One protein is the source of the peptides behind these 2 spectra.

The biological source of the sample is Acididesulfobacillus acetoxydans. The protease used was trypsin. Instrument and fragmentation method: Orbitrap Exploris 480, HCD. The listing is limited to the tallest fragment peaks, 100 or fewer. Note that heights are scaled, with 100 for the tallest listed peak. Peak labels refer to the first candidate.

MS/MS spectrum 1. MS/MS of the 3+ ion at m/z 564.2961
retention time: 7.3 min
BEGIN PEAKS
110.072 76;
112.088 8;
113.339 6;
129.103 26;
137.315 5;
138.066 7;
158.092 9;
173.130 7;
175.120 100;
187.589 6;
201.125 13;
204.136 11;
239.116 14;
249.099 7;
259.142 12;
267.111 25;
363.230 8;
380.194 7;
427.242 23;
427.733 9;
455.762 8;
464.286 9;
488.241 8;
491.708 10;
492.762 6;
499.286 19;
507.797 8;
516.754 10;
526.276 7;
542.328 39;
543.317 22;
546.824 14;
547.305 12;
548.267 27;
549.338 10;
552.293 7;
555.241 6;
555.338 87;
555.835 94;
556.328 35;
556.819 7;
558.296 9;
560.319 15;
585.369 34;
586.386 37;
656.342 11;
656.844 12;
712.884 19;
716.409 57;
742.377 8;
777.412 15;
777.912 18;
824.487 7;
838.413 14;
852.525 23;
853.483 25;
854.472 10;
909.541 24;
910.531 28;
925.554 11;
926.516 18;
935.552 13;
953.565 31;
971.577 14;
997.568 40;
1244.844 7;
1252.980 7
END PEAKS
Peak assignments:
imm(H) 110.072
imm(R-NH3) 112.088
y(1)-NH3 158.092
y(1) 175.120
a(2) 239.116
b(2)-H2O 249.099
b(2) 267.111
b(3) 380.194
y(8)++ 427.242
b(9)++ 488.241
b(10)++ 516.754
precursor-H2O+++ 558.296
y(5) 560.319
y(13)++ 656.342
y(13)++ isotope 656.844
y(14)++ 712.884
y(7) 716.409
y(15)++ 777.412
y(15)++ isotope 777.912
b(8) 838.413
y(8) 853.483
Best hit: HEITQGTAHGVTQGVR
Confidence in the match: 99%

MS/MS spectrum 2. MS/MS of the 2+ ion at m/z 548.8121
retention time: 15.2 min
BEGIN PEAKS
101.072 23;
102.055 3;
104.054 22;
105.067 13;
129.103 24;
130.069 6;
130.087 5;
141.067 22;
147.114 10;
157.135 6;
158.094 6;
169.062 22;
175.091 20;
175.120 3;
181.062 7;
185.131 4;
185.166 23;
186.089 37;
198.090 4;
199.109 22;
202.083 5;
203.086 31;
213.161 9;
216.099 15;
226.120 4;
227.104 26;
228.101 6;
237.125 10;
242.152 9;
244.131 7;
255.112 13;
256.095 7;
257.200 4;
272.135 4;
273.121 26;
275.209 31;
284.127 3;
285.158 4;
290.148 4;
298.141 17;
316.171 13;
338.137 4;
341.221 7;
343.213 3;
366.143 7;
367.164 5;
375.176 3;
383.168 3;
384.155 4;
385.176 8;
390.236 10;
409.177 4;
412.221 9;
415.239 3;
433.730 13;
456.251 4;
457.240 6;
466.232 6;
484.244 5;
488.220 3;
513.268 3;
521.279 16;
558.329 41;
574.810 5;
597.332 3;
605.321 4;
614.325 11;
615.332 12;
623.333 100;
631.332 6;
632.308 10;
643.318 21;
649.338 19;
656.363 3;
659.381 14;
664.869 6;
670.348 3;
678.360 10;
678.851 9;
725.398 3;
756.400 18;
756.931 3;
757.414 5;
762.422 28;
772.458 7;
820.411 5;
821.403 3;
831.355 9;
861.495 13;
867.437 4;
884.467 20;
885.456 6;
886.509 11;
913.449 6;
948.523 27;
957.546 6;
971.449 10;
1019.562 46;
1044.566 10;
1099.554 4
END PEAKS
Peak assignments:
imm(Q) 101.072
imm(E) 102.055
y(1)-NH3 158.094
y(1) 175.120
a(2) 185.166
b(2) 213.161
b(3) 341.221
y(3) 343.213
y(8)-H2O++ 433.730
y(6) 643.318
y(7) 756.400
y(8)-NH3 867.437
y(8) 884.467
Best hit: VIQLGENPAR
Confidence in the match: 99%
Another precursor seems to contribute: MAIVGQSANLTPADKK, charge 3, m/z 548.63; its peaks: y(1) 147.114, b(2) 203.086, y(2) 275.209, b(3) 316.171, y(3) 390.236, b(4) 415.239, y(5) 558.329, y(6) 659.381, y(7) 772.458, y(8) 886.509, y(9) 957.546

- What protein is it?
  Exo-alpha-sialidase (DEACI_2063, A0A8S0Y4R9).

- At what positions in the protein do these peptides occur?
  VIQLGENPAR (164-173), HEITQGTAHGVTQGVR (389-404).

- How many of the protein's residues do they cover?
  The peptides cover 26 of the 463 residues, i.e. 6%.